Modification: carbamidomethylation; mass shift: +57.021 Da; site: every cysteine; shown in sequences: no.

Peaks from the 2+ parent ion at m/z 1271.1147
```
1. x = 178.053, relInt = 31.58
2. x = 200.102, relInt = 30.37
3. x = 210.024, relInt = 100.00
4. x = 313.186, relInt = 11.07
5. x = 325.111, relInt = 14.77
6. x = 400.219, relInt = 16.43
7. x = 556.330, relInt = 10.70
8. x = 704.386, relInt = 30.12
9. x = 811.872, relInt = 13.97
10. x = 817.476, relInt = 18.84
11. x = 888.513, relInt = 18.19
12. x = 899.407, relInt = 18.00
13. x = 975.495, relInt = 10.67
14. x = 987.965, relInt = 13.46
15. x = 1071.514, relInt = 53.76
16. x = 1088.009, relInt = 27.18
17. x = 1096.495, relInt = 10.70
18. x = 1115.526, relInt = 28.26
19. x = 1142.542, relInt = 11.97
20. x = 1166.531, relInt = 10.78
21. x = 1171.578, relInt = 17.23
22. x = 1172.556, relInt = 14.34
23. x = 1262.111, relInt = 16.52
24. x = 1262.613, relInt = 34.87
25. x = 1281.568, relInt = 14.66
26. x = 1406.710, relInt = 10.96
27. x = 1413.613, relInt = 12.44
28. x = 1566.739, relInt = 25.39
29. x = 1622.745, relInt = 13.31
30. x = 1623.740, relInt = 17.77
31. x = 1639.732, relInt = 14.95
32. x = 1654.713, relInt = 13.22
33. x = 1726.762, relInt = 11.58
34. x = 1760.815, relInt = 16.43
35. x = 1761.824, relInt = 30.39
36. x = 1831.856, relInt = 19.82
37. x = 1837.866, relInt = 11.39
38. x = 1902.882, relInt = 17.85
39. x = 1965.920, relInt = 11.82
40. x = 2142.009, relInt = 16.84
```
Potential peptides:
#1 AQLSPAAAAGHCSWNMALGGGTATLK: 90%
Modifications: only the fixed ones
Fragment ions: 1071.514 -> y22++; 1262.613 -> p-NH3++; 1761.824 -> y17 iso1; 200.102 -> b2; 704.386 -> y8; 1566.739 -> y15; 1831.856 -> y18; 817.476 -> y9; 888.513 -> y10; 1902.882 -> y19; 1171.578 -> y24++; 2142.009 -> y22; 1262.111 -> p-H2O++; 400.219 -> b4; 1760.815 -> y17; 313.186 -> b3; 1406.710 -> y14; 975.495 -> b11

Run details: Species in the dataset: Homo sapiens and Mus musculus. Enzymatic digestion was performed using trypsin. The measurements were made on Q Exactive.